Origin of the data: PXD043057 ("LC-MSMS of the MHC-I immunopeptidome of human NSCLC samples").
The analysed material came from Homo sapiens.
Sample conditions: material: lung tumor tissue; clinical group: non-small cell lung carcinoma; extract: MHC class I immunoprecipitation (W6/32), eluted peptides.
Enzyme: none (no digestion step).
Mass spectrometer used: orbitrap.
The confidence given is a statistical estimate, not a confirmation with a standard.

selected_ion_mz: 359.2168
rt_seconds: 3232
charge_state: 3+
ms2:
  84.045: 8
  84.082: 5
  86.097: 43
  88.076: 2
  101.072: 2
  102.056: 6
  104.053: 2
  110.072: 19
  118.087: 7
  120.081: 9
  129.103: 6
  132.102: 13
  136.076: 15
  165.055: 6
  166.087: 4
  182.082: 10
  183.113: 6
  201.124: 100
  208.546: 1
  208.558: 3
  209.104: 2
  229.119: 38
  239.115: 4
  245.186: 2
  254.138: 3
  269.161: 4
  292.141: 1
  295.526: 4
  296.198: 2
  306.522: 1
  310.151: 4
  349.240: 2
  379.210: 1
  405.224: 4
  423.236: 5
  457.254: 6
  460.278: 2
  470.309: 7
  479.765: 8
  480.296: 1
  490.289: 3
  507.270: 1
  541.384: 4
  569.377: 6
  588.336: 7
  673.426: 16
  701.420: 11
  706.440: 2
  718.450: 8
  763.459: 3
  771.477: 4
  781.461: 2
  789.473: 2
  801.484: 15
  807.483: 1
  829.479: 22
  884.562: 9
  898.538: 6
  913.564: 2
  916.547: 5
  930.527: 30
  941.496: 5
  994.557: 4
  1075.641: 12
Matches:
* LRLSVHTHL, probability 99%
Chemical formula: C48H82N16O12
Monoisotopic mass: 1074.6298 Da
Precursor error: -1.2 ppm
Share of listed intensity explained: 21%
Bonds covered: 5 of 8
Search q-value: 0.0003
Protein match: WASH complex subunit 4 (WASHC4, Q2M389)
Location: 684-692
Organism: Homo sapiens
Observed mass: 1074.629 Da
Stretches of unproven order: L1-S4
Ion assignments: imm L/I at 86.10, imm H at 110.07, y1 at 132.10, p at 1075.64, b4 at 470.31, b5 at 569.38, a5 at 541.38, y2 at 269.16, y4^2+ at 254.14, b6 at 706.44, b7-18 at 789.47, y4 at 507.27, b7 at 807.48